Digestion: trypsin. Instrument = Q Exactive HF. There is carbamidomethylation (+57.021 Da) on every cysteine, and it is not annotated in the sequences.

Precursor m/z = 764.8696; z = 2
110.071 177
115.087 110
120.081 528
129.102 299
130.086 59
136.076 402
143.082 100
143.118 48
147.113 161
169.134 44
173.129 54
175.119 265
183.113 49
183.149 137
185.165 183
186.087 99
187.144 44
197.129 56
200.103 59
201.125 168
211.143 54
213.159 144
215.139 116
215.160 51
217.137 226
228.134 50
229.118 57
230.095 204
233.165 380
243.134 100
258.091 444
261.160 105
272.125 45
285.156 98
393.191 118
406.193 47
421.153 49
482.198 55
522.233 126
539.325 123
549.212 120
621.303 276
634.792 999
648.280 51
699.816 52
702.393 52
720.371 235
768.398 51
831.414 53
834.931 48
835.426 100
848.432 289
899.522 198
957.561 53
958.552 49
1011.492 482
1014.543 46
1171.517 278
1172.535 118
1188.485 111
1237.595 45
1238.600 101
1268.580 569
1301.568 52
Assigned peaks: 175.119: y_1, 393.191: y_3, 522.233: y_4, 621.303: y_5, 720.371: y_6, 848.432: y_7, 1011.492: y_8, 1171.517: y_9, 1268.580: y_10, 634.792: y_10^2, 261.160: b_2, 233.165: a_2, 183.149: int(LP-CO), 201.125: int(VE-CO), 211.143: int(LP), 228.134: int(QV), 229.118: int(VE), 230.095: int(PC-CO), 258.091: int(PC), 421.153: int(PCY), 549.212: int(PCYQ), 648.280: int(PCYQV), 120.081: imm F, 136.076: imm Y
Peptide matches: {"FLPCYQVVESMR": "confident"}
Elemental formula: C68H105N17O19S2
Monoisotopic mass: 1527.7214 Da
Matched intensity: 63%
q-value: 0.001